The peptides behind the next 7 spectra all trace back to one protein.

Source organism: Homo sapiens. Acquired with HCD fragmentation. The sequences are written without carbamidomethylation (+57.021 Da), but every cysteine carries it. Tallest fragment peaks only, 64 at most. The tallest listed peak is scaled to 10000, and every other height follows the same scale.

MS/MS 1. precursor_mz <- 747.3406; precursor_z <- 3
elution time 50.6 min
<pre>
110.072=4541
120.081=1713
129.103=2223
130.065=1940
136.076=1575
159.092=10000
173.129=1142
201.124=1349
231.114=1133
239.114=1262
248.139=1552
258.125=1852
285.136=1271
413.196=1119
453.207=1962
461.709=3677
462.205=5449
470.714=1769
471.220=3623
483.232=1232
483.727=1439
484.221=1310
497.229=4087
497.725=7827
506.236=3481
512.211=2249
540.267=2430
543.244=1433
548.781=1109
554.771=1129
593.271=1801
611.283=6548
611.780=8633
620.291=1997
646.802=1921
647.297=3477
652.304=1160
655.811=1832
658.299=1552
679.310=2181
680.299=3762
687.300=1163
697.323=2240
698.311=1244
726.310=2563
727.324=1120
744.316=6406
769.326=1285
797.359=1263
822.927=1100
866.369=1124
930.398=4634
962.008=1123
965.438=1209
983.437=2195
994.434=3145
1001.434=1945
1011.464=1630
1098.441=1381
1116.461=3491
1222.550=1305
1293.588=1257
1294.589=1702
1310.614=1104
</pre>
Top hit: QFHFHWGAIDAWGSEHTVD
Certainty: 99%
Annotated peaks: imm(H) = 110.072; imm(F) = 120.081; imm(W) = 159.092; int(TV-CO) = 173.129; int(TV) = 201.124; int(HT) = 239.114; a2 = 248.139; b2-H2O = 258.125; int(FH) = 285.136; b3 = 413.196; y4-H2O = 453.207; b7-H2O(2+) = 461.709; b7-NH3(2+) = 462.205; b7(2+) = 470.714; y4 = 471.220; b8-H2O(2+) = 497.229; b8-NH3(2+) = 497.725; b8(2+) = 506.236; b4-NH3 = 543.244; b10-H2O(2+) = 611.283; b10-NH3(2+) = 611.780; b10(2+) = 620.291; b11-H2O(2+) = 646.802; b11-NH3(2+) = 647.297; b11(2+) = 655.811; y13(2+) = 679.310; b5-NH3 = 680.299; y6 = 687.300; b5 = 697.323; y7-H2O = 726.310; y7 = 744.316; b6-NH3 = 866.369; y8 = 930.398; y9-H2O = 983.437; b8-NH3 = 994.434; y9 = 1001.434; b8 = 1011.464; y10-H2O = 1098.441; y10 = 1116.461; b10-NH3 = 1222.550; b11-NH3 = 1293.588; b11-NH3 M+1 = 1294.589; b11 = 1310.614

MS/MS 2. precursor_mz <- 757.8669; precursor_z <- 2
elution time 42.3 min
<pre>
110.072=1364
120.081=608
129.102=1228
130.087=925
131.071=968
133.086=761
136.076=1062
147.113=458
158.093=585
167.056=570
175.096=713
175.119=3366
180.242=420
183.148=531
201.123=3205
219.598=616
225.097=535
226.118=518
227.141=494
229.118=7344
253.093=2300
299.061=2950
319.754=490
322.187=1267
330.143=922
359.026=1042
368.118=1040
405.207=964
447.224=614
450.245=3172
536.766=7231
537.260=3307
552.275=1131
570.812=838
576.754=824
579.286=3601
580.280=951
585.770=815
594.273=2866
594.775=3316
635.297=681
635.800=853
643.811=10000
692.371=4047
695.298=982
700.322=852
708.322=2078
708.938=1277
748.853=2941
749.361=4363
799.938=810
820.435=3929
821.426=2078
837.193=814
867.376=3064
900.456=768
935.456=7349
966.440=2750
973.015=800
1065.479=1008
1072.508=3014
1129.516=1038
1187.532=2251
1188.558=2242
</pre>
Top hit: VEVDHDQLEQFR
Certainty: 99%
Annotated peaks: imm(H) = 110.072; imm(F) = 120.081; y1-NH3 = 158.093; y1 = 175.119; a2 = 201.123; int(DH-CO) = 225.097; b2 = 229.118; int(DH) = 253.093; y2 = 322.187; int(DHD) = 368.118; y3 = 450.245; y8(2+) = 536.766; a5 = 552.275; y4 = 579.286; b5 = 580.280; y9-NH3(2+) = 585.770; y9(2+) = 594.273; y9(2+) M+1 = 594.775; y10-NH3(2+) = 635.297; y10-NH3(2+) M+1 = 635.800; y10(2+) = 643.811; y5 = 692.371; b6 = 695.298; y11(2+) = 708.322; p-H2O(2+) = 748.853; p-NH3(2+) = 749.361; y6 = 820.435; y7 = 935.456; b9 = 1065.479; y8 = 1072.508; y9 = 1187.532

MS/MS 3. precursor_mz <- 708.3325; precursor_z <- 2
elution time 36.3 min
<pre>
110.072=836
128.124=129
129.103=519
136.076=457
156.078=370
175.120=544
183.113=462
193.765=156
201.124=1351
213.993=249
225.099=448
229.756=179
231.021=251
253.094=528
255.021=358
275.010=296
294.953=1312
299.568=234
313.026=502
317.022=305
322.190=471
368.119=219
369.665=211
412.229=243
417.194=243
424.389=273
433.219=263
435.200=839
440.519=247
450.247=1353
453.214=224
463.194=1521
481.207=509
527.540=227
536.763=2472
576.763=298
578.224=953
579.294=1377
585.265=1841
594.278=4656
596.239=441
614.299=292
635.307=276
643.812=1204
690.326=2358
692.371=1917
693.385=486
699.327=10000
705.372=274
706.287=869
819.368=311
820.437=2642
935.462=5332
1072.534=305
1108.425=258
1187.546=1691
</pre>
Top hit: EVDHDQLEQFR
Certainty: 99%
Annotated peaks: imm(H) = 110.072; y1 = 175.120; a2 = 201.124; int(DH-CO) = 225.099; int(DH) = 253.094; y2 = 322.190; int(DHD) = 368.119; y3-NH3 = 433.219; y3 = 450.247; a4 = 453.214; b4-H2O = 463.194; b4 = 481.207; y8(2+) = 536.763; b5-H2O = 578.224; y4 = 579.294; y9-H2O(2+) = 585.265; y9(2+) = 594.278; b5 = 596.239; y10-NH3(2+) = 635.307; y10(2+) = 643.812; y5 = 692.371; p-H2O(2+) = 699.327; b6-H2O = 706.287; b7-H2O = 819.368; y6 = 820.437; y7 = 935.462; y8 = 1072.534; y9 = 1187.546

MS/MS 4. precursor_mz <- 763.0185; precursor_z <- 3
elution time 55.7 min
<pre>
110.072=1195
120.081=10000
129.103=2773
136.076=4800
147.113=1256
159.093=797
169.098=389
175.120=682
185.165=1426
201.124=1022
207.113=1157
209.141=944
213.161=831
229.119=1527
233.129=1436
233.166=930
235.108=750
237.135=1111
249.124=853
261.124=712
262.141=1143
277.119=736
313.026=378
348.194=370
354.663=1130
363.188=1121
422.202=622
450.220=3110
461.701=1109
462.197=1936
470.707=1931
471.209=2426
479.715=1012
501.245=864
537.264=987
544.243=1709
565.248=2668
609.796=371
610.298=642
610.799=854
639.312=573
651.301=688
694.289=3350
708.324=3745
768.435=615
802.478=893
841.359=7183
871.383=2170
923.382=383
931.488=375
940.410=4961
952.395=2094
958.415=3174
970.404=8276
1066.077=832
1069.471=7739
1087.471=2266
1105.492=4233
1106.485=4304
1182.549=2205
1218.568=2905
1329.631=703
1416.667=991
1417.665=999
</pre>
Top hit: HVWNNGYSFLVEFEDSTDK
Certainty: 99%
Annotated peaks: imm(H) = 110.072; imm(F) = 120.081; y1-H2O = 129.103; imm(Y) = 136.076; y1 = 147.113; imm(W) = 159.093; int(LV-CO) = 185.165; int(VE-CO) = 201.124; int(SF-CO) = 207.113; a2 = 209.141; int(LV) = 213.161; int(VE) = 229.119; int(SF) = 235.108; b2 = 237.135; int(EF-CO) = 249.124; y2 = 262.141; int(EF) = 277.119; int(SFL) = 348.194; b6(2+) = 354.663; y3 = 363.188; y4 = 450.220; b8-H2O(2+) = 470.707; b8(2+) = 479.715; b4 = 537.264; b9-H2O(2+) = 544.243; y5 = 565.248; b10(2+) = 609.796; b5 = 651.301; y6 = 694.289; b6 = 708.324; y7 = 841.359; b7 = 871.383; b8-H2O = 940.410; y8-H2O = 952.395; b8 = 958.415; y8 = 970.404; y9 = 1069.471; b9-H2O = 1087.471; b9 = 1105.492; y10 = 1182.549; b10 = 1218.568; y11 = 1329.631; y12 = 1416.667; y12 M+1 = 1417.665

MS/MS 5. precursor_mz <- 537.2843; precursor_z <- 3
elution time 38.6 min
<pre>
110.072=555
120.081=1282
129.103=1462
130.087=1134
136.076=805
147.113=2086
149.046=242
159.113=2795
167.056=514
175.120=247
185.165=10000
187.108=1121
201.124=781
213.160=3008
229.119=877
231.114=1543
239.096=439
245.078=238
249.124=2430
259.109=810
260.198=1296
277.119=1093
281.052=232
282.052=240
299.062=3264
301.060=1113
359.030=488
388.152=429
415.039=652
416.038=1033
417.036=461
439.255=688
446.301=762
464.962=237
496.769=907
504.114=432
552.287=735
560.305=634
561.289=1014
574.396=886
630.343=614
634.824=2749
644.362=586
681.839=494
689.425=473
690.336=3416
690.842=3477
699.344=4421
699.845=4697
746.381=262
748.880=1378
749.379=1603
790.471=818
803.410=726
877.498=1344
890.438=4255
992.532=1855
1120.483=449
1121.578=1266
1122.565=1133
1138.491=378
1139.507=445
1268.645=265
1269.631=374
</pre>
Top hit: LVEFEDSTDKSVIK
Certainty: 99%
Annotated peaks: imm(F) = 120.081; y1-H2O = 129.103; y1-NH3 = 130.087; y1 = 147.113; int(SV-CO) = 159.113; a2 = 185.165; int(SV) = 187.108; int(VE-CO) = 201.124; b2 = 213.160; int(VE) = 229.119; int(ED) = 245.078; int(EF-CO) = 249.124; int(EF-H2O) = 259.109; y2 = 260.198; int(EF) = 277.119; y8(2+) = 439.255; y4 = 446.301; y9(2+) = 496.769; y10-H2O(2+) = 552.287; y10(2+) = 561.289; y5 = 574.396; y11(2+) = 634.824; y6 = 689.425; y12-H2O(2+) = 690.336; y12-NH3(2+) = 690.842; y12(2+) = 699.344; y12(2+) M+1 = 699.845; y13(2+) = 748.880; y13(2+) M+1 = 749.379; y7 = 790.471; y8 = 877.498; y9 = 992.532; y10 = 1121.578; y11 = 1268.645

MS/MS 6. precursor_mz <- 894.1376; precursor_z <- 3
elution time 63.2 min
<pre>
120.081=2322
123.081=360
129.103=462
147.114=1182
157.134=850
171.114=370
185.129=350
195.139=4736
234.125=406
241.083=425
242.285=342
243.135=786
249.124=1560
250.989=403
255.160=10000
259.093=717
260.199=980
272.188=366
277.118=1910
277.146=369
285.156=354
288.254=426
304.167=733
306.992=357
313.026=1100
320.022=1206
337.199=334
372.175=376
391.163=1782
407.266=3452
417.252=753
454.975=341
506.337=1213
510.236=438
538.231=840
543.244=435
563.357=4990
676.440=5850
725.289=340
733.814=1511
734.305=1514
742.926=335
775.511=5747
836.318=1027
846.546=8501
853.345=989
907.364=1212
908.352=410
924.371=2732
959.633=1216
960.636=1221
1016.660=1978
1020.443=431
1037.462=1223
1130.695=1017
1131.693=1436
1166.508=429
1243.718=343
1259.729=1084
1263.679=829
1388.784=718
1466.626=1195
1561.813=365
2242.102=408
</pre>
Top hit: VRFENFEDAALEENGLAVIGVFLK
Certainty: 99%
Annotated peaks: imm(F) = 120.081; y1-H2O = 129.103; y1 = 147.114; int(AL-CO) = 157.134; int(GL) = 171.114; int(AL) = 185.129; int(EE-H2O) = 241.083; int(LE) = 243.135; int(FE-CO) = 249.124; int(EE) = 259.093; y2 = 260.199; int(FE) = 277.118; int(NGL) = 285.156; int(GVF) = 304.167; int(LEE) = 372.175; int(FEN) = 391.163; y3 = 407.266; int(IGVF) = 417.252; y4 = 506.337; b8-H2O(2+) = 510.236; int(FENF) = 538.231; y5 = 563.357; y6 = 676.440; y14-NH3(2+) = 742.926; y7 = 775.511; y8 = 846.546; y9 = 959.633; y9 M+1 = 960.636; y10 = 1016.660; b8-NH3 = 1020.443; b8 = 1037.462; y11 = 1130.695; y12 = 1259.729; y13 = 1388.784

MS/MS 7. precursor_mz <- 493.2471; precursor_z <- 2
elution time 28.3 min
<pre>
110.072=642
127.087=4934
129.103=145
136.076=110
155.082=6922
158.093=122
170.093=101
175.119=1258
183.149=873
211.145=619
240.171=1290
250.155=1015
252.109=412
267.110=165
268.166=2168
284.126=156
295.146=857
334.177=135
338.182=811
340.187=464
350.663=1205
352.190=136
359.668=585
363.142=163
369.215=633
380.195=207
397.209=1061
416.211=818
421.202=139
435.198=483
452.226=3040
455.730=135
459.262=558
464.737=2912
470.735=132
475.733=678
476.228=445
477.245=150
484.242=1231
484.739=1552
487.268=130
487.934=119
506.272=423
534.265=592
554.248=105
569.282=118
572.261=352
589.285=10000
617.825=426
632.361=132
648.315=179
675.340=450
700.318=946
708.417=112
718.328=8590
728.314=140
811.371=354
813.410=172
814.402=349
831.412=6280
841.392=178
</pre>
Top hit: GPLEHNYR
Certainty: 99%
Annotated peaks: imm(H) = 110.072; a2 = 127.087; imm(Y) = 136.076; b2 = 155.082; y1-NH3 = 158.093; y1 = 175.119; int(PL-CO) = 183.149; int(PL) = 211.145; a3 = 240.171; b3-H2O = 250.155; int(HN) = 252.109; int(EH) = 267.110; b3 = 268.166; y4(2+) = 295.146; y2 = 338.182; int(PLE) = 340.187; y5-H2O(2+) = 350.663; y5(2+) = 359.668; a4 = 369.215; int(LEH) = 380.195; b4 = 397.209; y6(2+) = 416.211; y3-NH3 = 435.198; y3 = 452.226; y7-H2O(2+) = 455.730; y7(2+) = 464.737; int(PLEH) = 477.245; p-H2O(2+) = 484.242; p-NH3(2+) = 484.739; a5 = 506.272; b5 = 534.265; y4-NH3 = 572.261; y4 = 589.285; b6 = 648.315; y5-H2O = 700.318; y5 = 718.328; b7 = 811.371; y6 = 831.412

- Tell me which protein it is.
  Carbonic anhydrase 5B, mitochondrial (CA5B, Q9Y2D0).

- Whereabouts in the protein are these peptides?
  HVWNNGYSFLVEFEDSTDK (94-112), LVEFEDSTDKSVIK (103-116), GPLEHNYR (118-125), QFHFHWGAIDAWGSEHTVD (128-146), VRFENFEDAALEENGLAVIGVFLK (162-185), VEVDHDQLEQFR (252-263), EVDHDQLEQFR (253-263).

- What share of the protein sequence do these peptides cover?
  Covered residues: 86/317 (27%).